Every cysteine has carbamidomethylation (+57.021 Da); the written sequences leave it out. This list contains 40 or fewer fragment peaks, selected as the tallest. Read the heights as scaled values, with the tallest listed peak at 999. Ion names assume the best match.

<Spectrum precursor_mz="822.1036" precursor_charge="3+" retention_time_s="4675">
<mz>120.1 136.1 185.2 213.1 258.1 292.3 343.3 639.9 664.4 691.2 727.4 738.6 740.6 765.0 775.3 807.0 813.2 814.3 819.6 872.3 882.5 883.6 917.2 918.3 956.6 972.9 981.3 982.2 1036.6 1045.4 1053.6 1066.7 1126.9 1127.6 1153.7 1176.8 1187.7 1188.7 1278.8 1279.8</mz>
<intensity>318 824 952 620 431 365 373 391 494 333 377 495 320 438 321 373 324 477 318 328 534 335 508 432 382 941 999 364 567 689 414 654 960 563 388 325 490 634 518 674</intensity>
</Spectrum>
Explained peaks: 1053.6: y9+, 1278.8: y11+, 639.9: y11++, 917.2: y16++, 981.3: y17++, 1045.4: y18++, 1126.9: y19++, 213.1: b2+, 185.2: a2+, 136.1: Y immonium
Assignment: VIYQQALEQLPKGESDLLYEK - fairly confident
Modifications: none | Elemental formula: C112H178N26O36 | Calculated monoisotopic mass: 2463.2897 Da | Organism: Toxoplasma gondii | Measured neutral mass: 2463.289 Da

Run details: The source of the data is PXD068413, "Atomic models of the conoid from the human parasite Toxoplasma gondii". Taxon: Toxoplasma gondii. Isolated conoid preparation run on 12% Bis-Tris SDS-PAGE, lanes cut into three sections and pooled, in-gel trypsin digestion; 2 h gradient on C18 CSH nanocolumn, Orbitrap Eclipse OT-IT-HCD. Enzyme used for proteolysis: trypsin. Acquisition instrument: Orbitrap Eclipse. The fragment scans are low resolution (about ±0.5 m/z).